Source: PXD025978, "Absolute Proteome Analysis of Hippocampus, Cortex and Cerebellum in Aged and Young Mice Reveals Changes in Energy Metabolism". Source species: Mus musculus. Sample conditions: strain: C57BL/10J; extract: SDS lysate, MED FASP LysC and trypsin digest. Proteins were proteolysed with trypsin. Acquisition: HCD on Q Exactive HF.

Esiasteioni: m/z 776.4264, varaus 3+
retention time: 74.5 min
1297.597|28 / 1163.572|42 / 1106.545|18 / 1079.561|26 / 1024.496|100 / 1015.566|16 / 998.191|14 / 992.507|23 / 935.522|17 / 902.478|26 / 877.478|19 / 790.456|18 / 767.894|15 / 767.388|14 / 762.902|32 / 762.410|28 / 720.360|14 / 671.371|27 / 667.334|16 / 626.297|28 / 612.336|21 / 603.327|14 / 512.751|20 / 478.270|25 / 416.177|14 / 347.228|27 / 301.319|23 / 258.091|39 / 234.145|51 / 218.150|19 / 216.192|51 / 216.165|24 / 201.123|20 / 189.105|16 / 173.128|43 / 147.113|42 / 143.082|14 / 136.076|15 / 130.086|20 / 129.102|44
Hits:
1. PLETRLISETTAICKPEQVAK | 0.90
Modified residues: none | Calculated mass: 2326.2566 Da | Explained intensity: 24% | Bonds covered: 6 of 20 | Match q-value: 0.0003 | Protein: 3-ketodihydrosphingosine reductase (Kdsr, Q6GV12) | Location: 232-252
Peak annotations: y1-H2O = 129.102, y1-NH3 = 130.086, y1 = 147.113, y2-NH3 = 201.123, y2 = 218.150, b11-H2O(2+) = 612.336, y6 = 671.371, b16(2+) = 877.478, y8 = 902.478, y9 = 1015.566